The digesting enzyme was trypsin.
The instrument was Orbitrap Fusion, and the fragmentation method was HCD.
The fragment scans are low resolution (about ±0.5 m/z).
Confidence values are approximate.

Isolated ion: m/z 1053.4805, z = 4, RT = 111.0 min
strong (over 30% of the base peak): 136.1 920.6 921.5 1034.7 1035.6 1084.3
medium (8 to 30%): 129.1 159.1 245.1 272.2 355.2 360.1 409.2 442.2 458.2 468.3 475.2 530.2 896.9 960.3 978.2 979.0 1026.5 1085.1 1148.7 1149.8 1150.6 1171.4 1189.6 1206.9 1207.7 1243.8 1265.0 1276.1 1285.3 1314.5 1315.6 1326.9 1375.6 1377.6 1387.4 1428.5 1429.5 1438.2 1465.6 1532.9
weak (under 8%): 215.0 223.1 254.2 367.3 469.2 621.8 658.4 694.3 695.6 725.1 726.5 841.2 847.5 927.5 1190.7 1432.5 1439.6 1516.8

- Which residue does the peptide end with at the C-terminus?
  Lysine [K].

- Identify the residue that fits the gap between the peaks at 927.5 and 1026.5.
  Observed difference: 99.0. Matching residue: valine (V). Residue mass: 99.1.

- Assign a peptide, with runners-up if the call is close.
  LGTITPDGGDVYSYDEDDMVLDPNLAEHLSHFGIDMMK (99%)

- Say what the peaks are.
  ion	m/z
y3	409.2
y6	694.3
y7	841.2
y11^2	658.4
y16^2	920.6
y18^2	1034.7
y19^2	1084.3
y20^2	1149.8
y22^2	1265.0
b3	272.2
b10	927.5
b11	1026.5
b12	1189.6
y1-H2O	129.1
y24-H2O^2	1377.6
b3-H2O	254.2
b4-H2O	367.3
b5-H2O	468.3
b12-H2O	1171.4
a5	458.2
y17^2 or y8	978.2
imm. Y	136.1
b12 M+1	1190.7

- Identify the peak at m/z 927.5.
  m/z 927.5 is labelled b10, which refers to the first 10 residues (LGTITPDGGD), charge 1+.

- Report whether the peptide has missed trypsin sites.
  Missed cleavages: none.